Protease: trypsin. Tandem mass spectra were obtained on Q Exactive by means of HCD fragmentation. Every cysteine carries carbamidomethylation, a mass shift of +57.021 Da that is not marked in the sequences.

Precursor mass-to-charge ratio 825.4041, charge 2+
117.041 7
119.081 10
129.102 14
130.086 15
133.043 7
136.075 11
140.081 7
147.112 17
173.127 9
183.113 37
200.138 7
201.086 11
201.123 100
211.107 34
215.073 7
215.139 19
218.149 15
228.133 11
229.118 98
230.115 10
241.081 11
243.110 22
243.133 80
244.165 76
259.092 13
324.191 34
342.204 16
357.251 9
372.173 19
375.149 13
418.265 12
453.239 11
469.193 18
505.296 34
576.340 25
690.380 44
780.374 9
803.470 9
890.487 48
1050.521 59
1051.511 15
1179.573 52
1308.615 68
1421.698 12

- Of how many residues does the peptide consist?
  15 amino acid residues.

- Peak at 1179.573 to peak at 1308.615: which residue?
  A residue mass of 129.043, that of glutamate (E), matches the observed gap of 129.042.

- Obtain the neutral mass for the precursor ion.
  Take the m/z, subtract 1.00728, multiply what remains by 2, and you get 1648.794 Da.

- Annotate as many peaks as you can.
  a2 at 201.123 | b2 at 229.118 | LE internal at 243.133 | y12 at 1308.615 | y10 at 1050.521 | y11 at 1179.573 | y9 at 890.487 | y7 at 690.380 | b3-18 at 324.191 | b2-18 at 211.107 | y5 at 505.296 | y6 at 576.340 | LE-28 internal at 215.139 | y1 at 147.112 | b3 at 342.204 | y1-17 at 130.086 | y2 at 218.149 | y1-18 at 129.102 | EE internal at 259.092 | y4 at 418.265 | y13 at 1421.698 | EE-18 internal at 241.081 | LN internal at 228.133 | b4-18 at 453.239 | y8 at 803.470 | immonium C(cam) at 133.043 | y2-18 at 200.138

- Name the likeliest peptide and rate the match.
  EVLEECSLNASSLAK
How sure: very high

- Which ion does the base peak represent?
  m/z 201.123 is due to a2, that is, the first 2 residues (EV), charge 1+, minus CO.

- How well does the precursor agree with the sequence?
  Using the theoretical m/z of 825.4062, one obtains an error of -2.5 ppm.

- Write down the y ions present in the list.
  y1, y2, y4, y5, y6, y7, y8, y9, y10, y11, y12 and y13.

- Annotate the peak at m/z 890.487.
  At m/z 890.487: y9, corresponding to the last 9 residues (SLNASSLAK), charge 1+.